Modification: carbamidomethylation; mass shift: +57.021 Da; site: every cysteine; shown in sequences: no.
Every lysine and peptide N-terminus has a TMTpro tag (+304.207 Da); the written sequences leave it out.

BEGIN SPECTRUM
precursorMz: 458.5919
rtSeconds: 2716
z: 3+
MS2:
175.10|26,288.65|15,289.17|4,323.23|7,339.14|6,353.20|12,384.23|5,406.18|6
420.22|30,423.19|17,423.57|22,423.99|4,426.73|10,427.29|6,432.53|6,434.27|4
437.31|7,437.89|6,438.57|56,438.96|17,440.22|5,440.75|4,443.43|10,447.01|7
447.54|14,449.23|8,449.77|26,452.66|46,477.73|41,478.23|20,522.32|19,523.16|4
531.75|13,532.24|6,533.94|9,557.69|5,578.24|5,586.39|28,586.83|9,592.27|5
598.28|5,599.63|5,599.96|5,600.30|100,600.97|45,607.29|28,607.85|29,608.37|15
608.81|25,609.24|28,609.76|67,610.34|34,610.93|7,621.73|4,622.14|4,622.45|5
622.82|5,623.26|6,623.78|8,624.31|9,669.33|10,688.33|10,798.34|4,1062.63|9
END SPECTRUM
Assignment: DREFPLHR (very high)
Modifications: only the fixed ones
Calculated mass: 1372.7536 Da
Precursor neutral mass: 1372.754 Da
Fragment annotation: 175.10 -> y1, 288.65 -> b2^2, 353.20 -> b3^2, 420.22 -> b1, 426.73 -> b4^2, 452.66 -> prec-H2O^3, 477.73 -> y7^2, 522.32 -> y4, 523.16 -> y4 M+1, 531.75 -> b6^2, 600.30 -> b7^2, 669.33 -> y5, 688.33 -> b3-NH3, 798.34 -> y6, 1062.63 -> b6

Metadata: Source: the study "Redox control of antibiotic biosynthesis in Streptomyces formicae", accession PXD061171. Sample source (organism): Streptomyces formicae. Sample conditions: material: whole-cell biomass; medium: SFM agar; time: 5 days growth. Protein digestion was performed with trypsin. Acquired on Orbitrap Eclipse with CID. Fragment masses are of low resolution, good to about 0.5 m/z.